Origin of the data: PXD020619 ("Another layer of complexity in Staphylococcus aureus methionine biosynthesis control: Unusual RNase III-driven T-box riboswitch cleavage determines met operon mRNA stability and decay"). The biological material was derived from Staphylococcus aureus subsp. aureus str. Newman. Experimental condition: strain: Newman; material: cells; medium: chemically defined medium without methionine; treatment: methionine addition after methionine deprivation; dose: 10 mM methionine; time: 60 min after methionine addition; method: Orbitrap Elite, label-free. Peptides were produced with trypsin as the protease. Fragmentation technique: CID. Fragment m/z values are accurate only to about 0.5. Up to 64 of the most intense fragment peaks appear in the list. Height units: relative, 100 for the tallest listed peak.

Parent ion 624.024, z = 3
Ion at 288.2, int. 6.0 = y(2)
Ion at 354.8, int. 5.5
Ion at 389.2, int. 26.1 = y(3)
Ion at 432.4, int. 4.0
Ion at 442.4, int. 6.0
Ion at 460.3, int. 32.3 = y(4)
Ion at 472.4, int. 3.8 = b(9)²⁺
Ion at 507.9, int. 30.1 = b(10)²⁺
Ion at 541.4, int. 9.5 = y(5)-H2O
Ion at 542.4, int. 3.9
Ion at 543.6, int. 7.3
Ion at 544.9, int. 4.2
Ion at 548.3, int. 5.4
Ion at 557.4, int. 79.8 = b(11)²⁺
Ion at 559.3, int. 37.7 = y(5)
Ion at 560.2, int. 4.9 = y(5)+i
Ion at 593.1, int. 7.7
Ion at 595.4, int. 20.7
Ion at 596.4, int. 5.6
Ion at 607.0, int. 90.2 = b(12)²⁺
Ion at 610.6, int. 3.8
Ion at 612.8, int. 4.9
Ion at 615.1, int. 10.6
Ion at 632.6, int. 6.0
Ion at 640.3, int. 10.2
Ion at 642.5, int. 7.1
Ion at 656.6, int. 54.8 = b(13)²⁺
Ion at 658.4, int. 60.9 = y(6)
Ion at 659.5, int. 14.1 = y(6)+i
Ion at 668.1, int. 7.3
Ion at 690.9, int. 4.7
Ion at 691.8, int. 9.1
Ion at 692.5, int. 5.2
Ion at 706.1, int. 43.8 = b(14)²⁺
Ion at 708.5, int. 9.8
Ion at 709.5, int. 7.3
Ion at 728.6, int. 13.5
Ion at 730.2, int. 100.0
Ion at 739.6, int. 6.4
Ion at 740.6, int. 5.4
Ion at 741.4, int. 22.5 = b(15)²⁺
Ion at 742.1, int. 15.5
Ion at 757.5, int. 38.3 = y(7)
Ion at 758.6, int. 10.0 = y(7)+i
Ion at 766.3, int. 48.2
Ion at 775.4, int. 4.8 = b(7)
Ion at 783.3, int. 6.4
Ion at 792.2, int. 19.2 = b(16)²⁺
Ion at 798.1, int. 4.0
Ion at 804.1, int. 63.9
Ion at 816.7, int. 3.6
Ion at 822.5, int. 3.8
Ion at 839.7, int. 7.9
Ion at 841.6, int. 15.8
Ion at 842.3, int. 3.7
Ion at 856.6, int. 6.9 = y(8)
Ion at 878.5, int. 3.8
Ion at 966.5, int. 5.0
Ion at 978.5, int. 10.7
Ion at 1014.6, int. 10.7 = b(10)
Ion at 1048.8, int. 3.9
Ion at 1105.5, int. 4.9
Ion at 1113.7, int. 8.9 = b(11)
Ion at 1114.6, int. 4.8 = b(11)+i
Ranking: {"VREAGFDPAAVVVVATIR": 0.99}
Mods: none; Formula: C84H140N24O24; Monoisotopic mass: 1869.0472 Da; Explained intensity: 56%; Cleavages seen: 9 of 17; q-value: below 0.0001; Residues whose order the peaks leave open: V1-D7, P8-A9, I17-R18